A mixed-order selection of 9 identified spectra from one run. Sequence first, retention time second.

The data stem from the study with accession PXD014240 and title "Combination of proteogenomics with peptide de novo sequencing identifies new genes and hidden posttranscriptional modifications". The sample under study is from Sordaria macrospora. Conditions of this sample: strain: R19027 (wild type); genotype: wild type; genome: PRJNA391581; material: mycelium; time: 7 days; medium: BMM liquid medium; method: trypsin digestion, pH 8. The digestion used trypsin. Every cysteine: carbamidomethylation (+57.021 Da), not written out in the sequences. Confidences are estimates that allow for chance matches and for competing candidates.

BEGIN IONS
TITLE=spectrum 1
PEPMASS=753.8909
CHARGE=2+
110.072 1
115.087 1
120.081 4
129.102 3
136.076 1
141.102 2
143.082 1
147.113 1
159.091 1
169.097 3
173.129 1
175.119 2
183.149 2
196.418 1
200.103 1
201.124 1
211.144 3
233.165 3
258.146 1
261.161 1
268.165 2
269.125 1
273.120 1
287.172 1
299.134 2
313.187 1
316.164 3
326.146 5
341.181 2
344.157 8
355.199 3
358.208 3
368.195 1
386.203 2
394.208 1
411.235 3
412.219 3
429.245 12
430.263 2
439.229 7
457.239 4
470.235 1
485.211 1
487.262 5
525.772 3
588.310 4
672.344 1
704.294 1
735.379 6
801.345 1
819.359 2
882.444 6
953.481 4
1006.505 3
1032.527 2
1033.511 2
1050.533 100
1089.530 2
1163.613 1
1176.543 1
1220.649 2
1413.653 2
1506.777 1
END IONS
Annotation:
- y1, 175.12
- y5, 487.26
- y6, 588.31
- y7, 735.38
- y8, 882.44
- y9, 953.48
- y10, 1050.53
- y10++, 525.77
- y11, 1163.61
- y12, 1220.65
- b2, 143.08
- b3, 200.10
- b5, 344.16
- b6, 457.24
- y5-NH3, 470.24
- y10-H2O, 1032.53
- y10-NH3, 1033.51
- b4-H2O, 269.13
- b5-H2O, 326.15
- b6-H2O, 439.23
- a2, 115.09
- a5, 316.16
- a6, 429.25
- prec, 1506.78
- int(PA-CO), 141.10
- int(PA), 169.10
- int(IP-CO), 183.15
- int(IP), 211.14
- int(SGI), 258.15
- int(GIP), 268.17
- int(AGSG), 273.12
- int(SGIP), 355.20
- imm F, 120.08
Best match: AAGSGIPAFFTPTGGR [secure]
Eluted at 62.6 min

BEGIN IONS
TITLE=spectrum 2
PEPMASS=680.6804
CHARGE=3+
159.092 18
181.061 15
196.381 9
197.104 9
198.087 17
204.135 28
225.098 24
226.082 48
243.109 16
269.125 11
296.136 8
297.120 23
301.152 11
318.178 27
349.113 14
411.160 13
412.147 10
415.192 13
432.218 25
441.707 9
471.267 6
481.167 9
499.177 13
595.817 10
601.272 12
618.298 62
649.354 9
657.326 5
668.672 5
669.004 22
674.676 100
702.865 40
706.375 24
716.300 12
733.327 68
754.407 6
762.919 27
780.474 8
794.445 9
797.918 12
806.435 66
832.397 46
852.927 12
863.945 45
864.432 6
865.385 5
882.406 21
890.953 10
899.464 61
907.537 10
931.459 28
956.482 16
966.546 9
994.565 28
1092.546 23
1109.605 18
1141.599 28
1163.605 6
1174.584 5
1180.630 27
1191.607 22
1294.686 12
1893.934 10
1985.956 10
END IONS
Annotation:
- y2, 204.14
- y3, 318.18
- y4, 432.22
- y5, 618.30
- y6, 733.33
- y7, 832.40
- y8, 931.46
- y10, 1141.60
- y11++, 649.35
- y12++, 706.38
- y13++, 762.92
- y14++, 806.44
- y15++, 863.95
- y16++, 899.46
- y17++, 956.48
- b2, 243.11
- b17, 1893.93
- y3-NH3, 301.15
- y4-NH3, 415.19
- y5-NH3, 601.27
- y6-NH3, 716.30
- y13-NH3++, 754.41
- y14-NH3++, 797.92
- y16-NH3++, 890.95
- b2-H2O, 225.10
- b2-NH3, 226.08
- b3-H2O, 296.14
- b3-NH3, 297.12
- b4-H2O, 411.16
- b4-NH3, 412.15
- b5-NH3, 499.18
- b8-NH3, 882.41
- b8-NH3++, 441.71
- b10-NH3, 1092.55
- b11-NH3, 1191.61
- b11-H2O++, 595.82
- b13-H2O++, 702.87
- b15-H2O++, 852.93
- prec-H2O+++, 674.68
- int(SLNR), 471.27
- imm W, 159.09
Best match: QNADSLNRPIVVDWNNGK [secure]
Eluted at 45.6 min

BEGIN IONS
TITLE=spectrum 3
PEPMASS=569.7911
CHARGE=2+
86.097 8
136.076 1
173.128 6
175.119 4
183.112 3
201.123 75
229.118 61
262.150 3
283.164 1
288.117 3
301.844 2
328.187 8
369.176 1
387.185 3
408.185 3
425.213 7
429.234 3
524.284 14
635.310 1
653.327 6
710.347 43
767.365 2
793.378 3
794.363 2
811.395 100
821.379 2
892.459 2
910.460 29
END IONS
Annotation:
- y1, 175.12
- y2, 262.15
- y3, 425.21
- y4, 524.28
- y5, 653.33
- y6, 710.35
- y7, 811.40
- y8, 910.46
- b2, 229.12
- b3, 328.19
- b4, 429.23
- y3-NH3, 408.19
- y5-H2O, 635.31
- y7-H2O, 793.38
- y7-NH3, 794.36
- y8-H2O, 892.46
- a2, 201.12
- int(TGE), 288.12
- int(VTGE), 387.19
- imm L/I, 86.10
- imm Y, 136.08
Best match: DLVTGEVYSR [secure]
Eluted at 39.0 min

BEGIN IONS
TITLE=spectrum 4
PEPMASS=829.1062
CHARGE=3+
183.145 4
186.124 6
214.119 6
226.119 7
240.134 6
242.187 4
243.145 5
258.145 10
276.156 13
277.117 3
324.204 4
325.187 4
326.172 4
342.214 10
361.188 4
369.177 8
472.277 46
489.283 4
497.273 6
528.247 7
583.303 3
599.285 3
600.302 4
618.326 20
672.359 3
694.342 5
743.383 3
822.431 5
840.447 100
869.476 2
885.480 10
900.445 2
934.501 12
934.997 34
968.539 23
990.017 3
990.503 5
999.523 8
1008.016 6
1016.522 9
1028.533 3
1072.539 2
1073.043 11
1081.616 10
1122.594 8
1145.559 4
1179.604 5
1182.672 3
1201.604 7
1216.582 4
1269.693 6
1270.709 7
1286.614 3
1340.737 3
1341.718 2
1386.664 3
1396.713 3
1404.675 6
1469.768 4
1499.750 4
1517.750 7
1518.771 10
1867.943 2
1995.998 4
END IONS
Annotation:
- y2, 276.16
- y4, 472.28
- y6, 672.36
- y7, 743.38
- y8, 840.45
- y9, 968.54
- y10, 1081.62
- y11, 1182.67
- y12, 1269.69
- y13, 1340.74
- y14, 1469.77
- y18++, 934.50
- y20++, 1072.54
- b2, 243.15
- b3, 342.21
- b4, 489.28
- b5, 618.33
- b8, 885.48
- b9, 1016.52
- b10, 1145.56
- b11, 1216.58
- b13, 1404.68
- b14, 1517.75
- y2-H2O, 258.15
- y5-H2O, 583.30
- y8-H2O, 822.43
- y19-H2O++, 990.02
- y19-NH3++, 990.50
- b2-NH3, 226.12
- b3-H2O, 324.20
- b3-NH3, 325.19
- b11-NH3++, 600.30
- b12-NH3, 1286.61
- b13-H2O, 1386.66
- b13-NH3++, 694.34
- b14-H2O, 1499.75
- b18-NH3, 1867.94
- b19-H2O, 1996.00
- int(NV-CO), 186.12
- int(NV), 214.12
- int(PAA), 240.13
- int(LK), 242.19
- int(FE), 277.12
- int(EPV), 326.17
- int(NVF), 361.19
- int(PAAE), 369.18
- int(PLGME), 528.25
- int(PLGMEA), 599.29
Best match: KNVFEPLGMEASTLKPAAEPVEK [secure]
Eluted at 51.2 min

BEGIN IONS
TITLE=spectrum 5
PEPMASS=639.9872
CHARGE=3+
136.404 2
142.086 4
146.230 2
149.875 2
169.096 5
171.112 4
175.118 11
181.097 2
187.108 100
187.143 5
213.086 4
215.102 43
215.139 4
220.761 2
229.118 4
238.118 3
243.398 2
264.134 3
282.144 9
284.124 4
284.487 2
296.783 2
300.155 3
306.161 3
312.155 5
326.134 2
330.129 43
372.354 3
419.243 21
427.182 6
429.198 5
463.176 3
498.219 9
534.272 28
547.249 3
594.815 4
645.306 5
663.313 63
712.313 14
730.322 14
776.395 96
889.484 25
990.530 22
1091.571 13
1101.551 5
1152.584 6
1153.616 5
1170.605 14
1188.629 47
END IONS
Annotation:
- y1, 175.12
- y2, 306.16
- y3, 419.24
- y4, 534.27
- y5, 663.31
- y6, 776.40
- y7, 889.48
- y8, 990.53
- y9, 1091.57
- y10, 1188.63
- y10++, 594.82
- b2, 215.10
- b3, 330.13
- b4, 429.20
- b7, 730.32
- y5-H2O, 645.31
- y10-H2O, 1170.61
- b7-H2O, 712.31
- a2, 187.11
- int(AP), 169.10
- int(TI-CO), 187.14
- int(TI), 215.14
- int(VE), 229.12
- int(PTT-H2O), 282.14
- int(PTT), 300.16
Best match: DVDVETAPTTILEDLMR [secure]
Eluted at 108.6 min

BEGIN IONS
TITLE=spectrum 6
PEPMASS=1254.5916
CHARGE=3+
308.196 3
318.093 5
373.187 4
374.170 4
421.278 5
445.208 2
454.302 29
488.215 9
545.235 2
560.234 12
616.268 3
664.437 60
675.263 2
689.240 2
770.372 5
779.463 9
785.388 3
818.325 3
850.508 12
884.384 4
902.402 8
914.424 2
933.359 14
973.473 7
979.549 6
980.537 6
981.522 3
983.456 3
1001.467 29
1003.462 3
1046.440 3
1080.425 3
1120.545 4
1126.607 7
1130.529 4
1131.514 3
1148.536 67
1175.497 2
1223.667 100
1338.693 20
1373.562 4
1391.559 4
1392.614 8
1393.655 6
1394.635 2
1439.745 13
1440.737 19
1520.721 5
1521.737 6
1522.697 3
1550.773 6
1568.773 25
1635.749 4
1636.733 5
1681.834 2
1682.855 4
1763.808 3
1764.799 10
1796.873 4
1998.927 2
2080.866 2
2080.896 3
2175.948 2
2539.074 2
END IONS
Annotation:
- y4, 454.30
- y6, 664.44
- y7, 779.46
- y8, 850.51
- y9, 979.55
- y10, 1126.61
- y11, 1223.67
- y12, 1338.69
- y13, 1439.75
- y14, 1568.77
- y16, 1796.87
- y18, 1998.93
- b9, 902.40
- b10, 1001.47
- b11, 1148.54
- b14, 1520.72
- b15, 1635.75
- b17, 1763.81
- b20, 2080.90
- b24, 2539.07
- y14-H2O, 1550.77
- b9-H2O, 884.38
- b10-H2O, 983.46
- b11-H2O, 1130.53
- b21-H2O, 2175.95
- a10, 973.47
- a11, 1120.55
- int(PLP), 308.20
- int(SDD), 318.09
- int(PFQ), 373.19
- int(PFE), 374.17
- int(PLPL), 421.28
- int(PFEA), 445.21
- int(PFQD), 488.22
- int(PFQDG), 545.24
- int(PFEAD), 560.23
- int(PFQDGA), 616.27
- y13 13C, 1440.74
- b14 13C, 1521.74
Best match: FSEGSGLSHVFPFQDGASDDIETDPFEADPLPLPK [secure]
Eluted at 97.9 min

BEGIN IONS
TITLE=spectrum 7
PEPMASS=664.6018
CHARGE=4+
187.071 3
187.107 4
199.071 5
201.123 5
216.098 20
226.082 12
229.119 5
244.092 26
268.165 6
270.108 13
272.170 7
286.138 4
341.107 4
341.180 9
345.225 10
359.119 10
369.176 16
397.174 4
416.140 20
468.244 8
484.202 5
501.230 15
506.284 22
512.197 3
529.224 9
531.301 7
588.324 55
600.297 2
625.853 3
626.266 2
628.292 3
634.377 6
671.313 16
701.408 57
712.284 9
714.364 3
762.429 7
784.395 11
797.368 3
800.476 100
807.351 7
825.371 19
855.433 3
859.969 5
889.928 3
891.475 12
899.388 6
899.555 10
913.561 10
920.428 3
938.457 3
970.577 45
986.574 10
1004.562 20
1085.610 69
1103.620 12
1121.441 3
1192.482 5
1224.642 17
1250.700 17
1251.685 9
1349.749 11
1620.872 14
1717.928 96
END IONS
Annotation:
- y2, 272.17
- y4, 506.28
- y5, 634.38
- y6, 762.43
- y7, 891.48
- y8, 1004.56
- y9, 1103.62
- y10, 1250.70
- y10++, 625.85
- y11, 1349.75
- y14, 1620.87
- y15, 1717.93
- b2, 187.07
- b3, 244.09
- b4, 359.12
- b8, 712.28
- b9, 825.37
- b10, 938.46
- y9-H2O, 1085.61
- b3-H2O, 226.08
- b4-H2O, 341.11
- b9-H2O, 807.35
- a3, 216.10
- int(PGI), 268.17
- int(PGD), 270.11
- int(PGDV), 369.18
- int(PGDVV), 468.24
Best match: GEGDQAPGILPGDVVFVIEQKPHPR [secure]
Eluted at 70.2 min

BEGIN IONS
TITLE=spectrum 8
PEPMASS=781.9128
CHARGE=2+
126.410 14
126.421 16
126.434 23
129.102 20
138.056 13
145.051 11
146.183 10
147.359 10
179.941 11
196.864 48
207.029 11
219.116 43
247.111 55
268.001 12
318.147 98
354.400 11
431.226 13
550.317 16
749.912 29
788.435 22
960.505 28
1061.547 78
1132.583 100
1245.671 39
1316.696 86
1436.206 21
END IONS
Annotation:
- y5, 550.32
- y7, 788.44
- y9, 960.51
- y10, 1061.55
- y11, 1132.58
- y12, 1245.67
- y13, 1316.70
- b2, 247.11
- b3, 318.15
- b4, 431.23
- y1-H2O, 129.10
- a2, 219.12
- prec-CH4SO++, 749.91
Best match: M[Oxidation]VALATTATHSSTKK [secure]
Eluted at 4.9 min

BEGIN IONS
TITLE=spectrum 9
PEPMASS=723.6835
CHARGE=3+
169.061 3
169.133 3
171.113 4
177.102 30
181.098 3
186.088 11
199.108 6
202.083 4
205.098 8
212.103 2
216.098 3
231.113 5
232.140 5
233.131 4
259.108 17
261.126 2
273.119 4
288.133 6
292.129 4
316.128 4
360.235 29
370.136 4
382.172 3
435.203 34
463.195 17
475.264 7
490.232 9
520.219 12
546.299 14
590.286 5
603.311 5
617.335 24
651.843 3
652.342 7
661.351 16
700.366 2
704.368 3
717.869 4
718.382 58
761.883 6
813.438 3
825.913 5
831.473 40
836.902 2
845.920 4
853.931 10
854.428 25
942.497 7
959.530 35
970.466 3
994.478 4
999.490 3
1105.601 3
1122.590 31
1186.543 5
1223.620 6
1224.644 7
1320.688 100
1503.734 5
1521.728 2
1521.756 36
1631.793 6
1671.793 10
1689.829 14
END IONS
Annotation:
- y3, 360.24
- y4, 475.26
- y5, 546.30
- y6, 617.34
- y7, 718.38
- y8, 831.47
- y9, 959.53
- y10, 1122.59
- y12, 1320.69
- y13++, 717.87
- y14, 1521.76
- y16++, 853.93
- b2, 259.11
- b3, 316.13
- b4, 463.20
- b5, 520.22
- y7-H2O, 700.37
- y9-NH3, 942.50
- y11-H2O++, 603.31
- y12-H2O++, 651.84
- y12-NH3++, 652.34
- y15-H2O, 1631.79
- y16-NH3, 1689.83
- a2, 231.11
- a3, 288.13
- a4, 435.20
- int(PT-CO), 171.11
- int(FG-CO), 177.10
- int(PT-H2O), 181.10
- int(GQ), 186.09
- int(PT), 199.11
- int(SN), 202.08
- int(FG), 205.10
- int(NP), 212.10
- int(QS), 216.10
- int(GQS), 273.12
- int(YQ), 292.13
- int(PTYQ), 490.23
Best match: [Gln->pyro-Glu]-QFGFGQSNPTYQLTAADGRK [secure]
Eluted at 66.4 min